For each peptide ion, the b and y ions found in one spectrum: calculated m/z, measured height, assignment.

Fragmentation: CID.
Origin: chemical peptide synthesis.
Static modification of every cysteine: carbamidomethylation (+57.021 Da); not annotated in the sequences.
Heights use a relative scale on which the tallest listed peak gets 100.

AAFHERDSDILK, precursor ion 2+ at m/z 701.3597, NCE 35
#1 260.197 = 8 y2
#2 290.150 = 1 b3
#3 356.680 = 1 b6 2+
#4 373.281 = 19 y3
#5 414.193 = 2 b7 2+
#6 427.209 = 4 b4
#7 457.709 = 1 b8 2+
#8 488.259 = 2 y8 2+
#9 488.308 = 2 y4
#10 515.223 = 100 b9 2+
#11 556.251 = 12 b5
#12 556.788 = 12 y9 2+
#13 571.765 = 61 b10 2+
#14 575.340 = 23 y5
#15 628.307 = 31 b11 2+
#16 630.323 = 13 y10 2+
#17 665.841 = 4 y11 2+
#18 690.367 = 3 y6
#19 712.353 = 2 b6
#20 827.379 = 32 b7
#21 846.468 = 9 y7
#22 914.411 = 2 b8
#23 975.511 = 6 y8
#24 1029.438 = 64 b9
#25 1112.569 = 3 y9
#26 1142.522 = 33 b10
#27 1255.607 = 30 b11
#28 1259.638 = 1 y10
#29 1330.675 = 1 y11

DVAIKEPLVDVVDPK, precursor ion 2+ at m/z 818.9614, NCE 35
#1 244.166 = 18 y2
#2 286.140 = 12 b3
#3 359.193 = 2 y3
#4 377.211 = 1 b7 2+
#5 386.216 = 1 y7 2+
#6 399.224 = 9 b4
#7 458.261 = 1 y4
#8 483.287 = 1 b9 2+
#9 491.284 = 1 y9 2+
#10 527.319 = 2 b5
#11 555.806 = 1 y10 2+
#12 557.329 = 10 y5
#13 590.335 = 1 b11 2+
#14 619.853 = 7 y11 2+
#15 656.361 = 22 b6
#16 672.356 = 6 y6
#17 676.395 = 5 y12 2+
#18 697.382 = 1 b13 2+
#19 711.914 = 11 y13 2+
#20 753.414 = 2 b7
#21 761.448 = 11 y14 2+
#22 771.425 = 2 y7
#23 866.498 = 2 b8
#24 884.509 = 2 y8
#25 965.567 = 4 b9
#26 981.562 = 55 y9
#27 1080.594 = 12 b10
#28 1110.604 = 36 y10
#29 1179.662 = 6 b11
#30 1238.699 = 24 y11
#31 1278.730 = 9 b12
#32 1351.783 = 1 y12
#33 1393.757 = 100 b13
#34 1422.820 = 1 y13
#35 1490.810 = 1 b14

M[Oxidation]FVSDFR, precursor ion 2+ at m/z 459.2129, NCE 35
#1 175.119 = 2 y1
#2 262.627 = 1 y4 2+
#3 295.111 = 36 b2
#4 312.161 = 2 y5 2+
#5 322.187 = 100 y2
#6 385.695 = 1 y6 2+
#7 394.180 = 54 b3
#8 437.214 = 8 y3
#9 481.212 = 2 b4
#10 524.246 = 81 y4
#11 596.238 = 47 b5
#12 623.315 = 71 y5
#13 743.307 = 1 b6
#14 770.383 = 5 y6

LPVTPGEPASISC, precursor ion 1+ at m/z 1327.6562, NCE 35
#1 411.260 = 1 b4
#2 466.197 = 2 y4
#3 508.313 = 1 b5
#4 537.234 = 1 y5
#5 565.334 = 1 b6
#6 634.286 = 34 y6
#7 694.377 = 13 b7
#8 763.329 = 2 y7
#9 820.351 = 1 y8
#10 862.467 = 7 b9
#11 917.403 = 100 y9
#12 949.499 = 5 b10
#13 1018.451 = 43 y10
#14 1062.583 = 30 b11
#15 1117.519 = 2 y11
#16 1149.615 = 9 b12
#17 1214.572 = 5 y12

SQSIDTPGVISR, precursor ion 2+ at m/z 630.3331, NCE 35
#1 175.119 = 1 y1
#2 216.098 = 29 b2
#3 262.151 = 13 y2
#4 303.130 = 11 b3
#5 314.692 = 1 y6 2+
#6 365.216 = 1 y7 2+
#7 375.235 = 37 y3
#8 416.214 = 8 b4
#9 422.730 = 1 y8 2+
#10 474.303 = 3 y4
#11 479.272 = 1 y9 2+
#12 522.788 = 5 y10 2+
#13 531.241 = 23 b5
#14 531.325 = 23 y5
#15 586.817 = 3 y11 2+
#16 628.378 = 1 y6
#17 632.289 = 1 b6
#18 729.341 = 43 b7
#19 729.425 = 43 y7
#20 786.363 = 1 b8
#21 844.452 = 100 y8
#22 885.431 = 21 b9
#23 957.536 = 29 y9
#24 998.515 = 12 b10
#25 1044.568 = 87 y10
#26 1085.547 = 2 b11
#27 1172.627 = 1 y11

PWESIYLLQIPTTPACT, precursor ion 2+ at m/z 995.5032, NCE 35
#1 280.096 = 1 y2
#2 284.139 = 1 b2
#3 351.133 = 1 y3
#4 413.182 = 2 b3
#5 448.186 = 11 y4
#6 500.214 = 1 b4
#7 549.234 = 2 y5
#8 613.298 = 2 b5
#9 650.281 = 1 y6
#10 747.334 = 100 y7
#11 776.361 = 4 b6
#12 860.418 = 25 y8
#13 889.445 = 9 b7
#14 988.477 = 1 y9
#15 1002.529 = 2 b8
#16 1101.561 = 9 y10
#17 1130.588 = 22 b9
#18 1214.645 = 4 y11
#19 1243.672 = 90 b10
#20 1340.725 = 1 b11
#21 1377.708 = 4 y12
#22 1441.773 = 1 b12
#23 1490.792 = 1 y13
#24 1542.820 = 7 b13
#25 1577.824 = 1 y14
#26 1710.910 = 1 b15

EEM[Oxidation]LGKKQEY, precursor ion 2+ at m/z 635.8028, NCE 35
#1 182.081 = 4 y1
#2 259.092 = 12 b2
#3 311.124 = 4 y2
#4 376.701 = 2 y6 2+
#5 406.128 = 17 b3
#6 416.715 = 1 b7 2+
#7 433.243 = 3 y7 2+
#8 439.182 = 11 y3
#9 480.745 = 13 b8 2+
#10 506.760 = 100 y8 2+
#11 519.212 = 9 b4
#12 545.266 = 54 b9 2+
#13 567.277 = 39 y4
#14 571.282 = 58 y9 2+
#15 576.233 = 7 b5
#16 695.372 = 13 y5
#17 704.328 = 4 b6
#18 752.394 = 62 y6
#19 832.423 = 19 b7
#20 865.478 = 29 y7
#21 960.482 = 16 b8
#22 1012.513 = 16 y8
#23 1089.525 = 1 b9
#24 1141.556 = 1 y9

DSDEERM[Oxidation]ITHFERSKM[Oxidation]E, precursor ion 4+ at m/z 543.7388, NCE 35
#1 203.066 = 21 b2
#2 212.099 = 1 y3 2+
#3 295.096 = 5 y2
#4 318.093 = 5 b3
#5 360.503 = 5 y8 3+
#6 366.643 = 3 b6 2+
#7 394.185 = 7 y9 3+
#8 398.187 = 3 y6 2+
#9 423.191 = 6 y3
#10 440.161 = 13 b7 2+
#11 447.136 = 7 b4
#12 471.721 = 19 y7 2+
#13 496.703 = 12 b8 2+
#14 502.877 = 12 b12 3+
#15 510.223 = 25 y4
#16 540.251 = 1 y8 2+
#17 547.227 = 2 b9 2+
#18 554.911 = 20 b13 3+
#19 575.940 = 100 y13 3+
#20 576.178 = 100 b5
#21 590.774 = 54 y9 2+
#22 626.620 = 11 b15 3+
#23 647.316 = 23 y10 2+
#24 666.324 = 10 y5
#25 675.632 = 23 b16 3+
#26 686.307 = 38 y16 3+
#27 720.834 = 7 y11 2+
#28 732.279 = 15 b6
#29 753.812 = 3 b12 2+
#30 795.367 = 5 y6
#31 863.406 = 2 y13 2+
#32 875.378 = 3 b14 2+
#33 879.315 = 6 b7
#34 939.426 = 9 b15 2+
#35 942.435 = 7 y7
#36 985.441 = 1 y15 2+
#37 992.399 = 1 b8
#38 1012.944 = 1 b16 2+
#39 1079.494 = 1 y8
#40 1093.447 = 1 b9
#41 1180.542 = 1 y9

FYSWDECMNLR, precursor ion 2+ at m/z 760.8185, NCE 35
#1 288.203 = 9 y2
#2 311.139 = 21 b2
#3 347.162 = 1 y5 2+
#4 398.171 = 15 b3
#5 402.246 = 20 y3
#6 469.197 = 1 y7 2+
#7 533.286 = 18 y4
#8 562.237 = 5 y8 2+
#9 584.250 = 3 b4
#10 605.753 = 50 y9 2+
#11 687.284 = 18 y10 2+
#12 693.317 = 33 y5
#13 699.277 = 17 b5
#14 822.360 = 37 y6
#15 828.320 = 4 b6
#16 937.387 = 67 y7
#17 988.351 = 7 b7
#18 1119.391 = 8 b8
#19 1123.466 = 37 y8
#20 1210.498 = 100 y9
#21 1233.434 = 6 b9
#22 1346.518 = 9 b10
#23 1373.561 = 1 y10